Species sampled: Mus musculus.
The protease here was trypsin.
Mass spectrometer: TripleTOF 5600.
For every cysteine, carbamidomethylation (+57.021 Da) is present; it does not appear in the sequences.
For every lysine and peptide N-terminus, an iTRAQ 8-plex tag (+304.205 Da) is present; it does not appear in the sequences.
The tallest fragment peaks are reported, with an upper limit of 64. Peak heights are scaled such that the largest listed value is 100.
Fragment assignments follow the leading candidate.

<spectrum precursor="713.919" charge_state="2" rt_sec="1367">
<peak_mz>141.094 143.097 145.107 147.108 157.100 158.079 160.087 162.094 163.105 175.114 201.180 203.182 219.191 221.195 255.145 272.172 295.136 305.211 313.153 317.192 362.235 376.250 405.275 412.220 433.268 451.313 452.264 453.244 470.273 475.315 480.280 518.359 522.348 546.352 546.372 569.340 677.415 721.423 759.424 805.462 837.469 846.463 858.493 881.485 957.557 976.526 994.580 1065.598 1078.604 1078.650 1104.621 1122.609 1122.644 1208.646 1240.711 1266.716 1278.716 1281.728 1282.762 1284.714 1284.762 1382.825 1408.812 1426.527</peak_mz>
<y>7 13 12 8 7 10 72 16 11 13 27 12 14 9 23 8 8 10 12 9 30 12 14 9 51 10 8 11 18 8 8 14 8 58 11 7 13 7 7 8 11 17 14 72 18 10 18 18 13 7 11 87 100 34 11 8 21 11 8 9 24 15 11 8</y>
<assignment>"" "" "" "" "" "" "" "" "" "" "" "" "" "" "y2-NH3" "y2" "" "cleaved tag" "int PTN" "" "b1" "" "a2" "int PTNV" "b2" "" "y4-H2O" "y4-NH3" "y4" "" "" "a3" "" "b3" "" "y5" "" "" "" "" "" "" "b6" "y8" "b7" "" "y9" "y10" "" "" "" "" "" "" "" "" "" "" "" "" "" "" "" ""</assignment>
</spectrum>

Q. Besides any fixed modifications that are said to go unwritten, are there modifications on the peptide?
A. Modifications to report: none.

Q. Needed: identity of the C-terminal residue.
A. Arginine, written R.

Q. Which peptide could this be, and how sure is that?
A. GALPTNVPTPR (confidence 99%)

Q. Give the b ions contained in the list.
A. b1, b2, b3, b6 and b7.

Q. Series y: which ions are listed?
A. y2, y4, y5, y8, y9 and y10.

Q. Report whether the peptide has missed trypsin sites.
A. Missed sites: 0.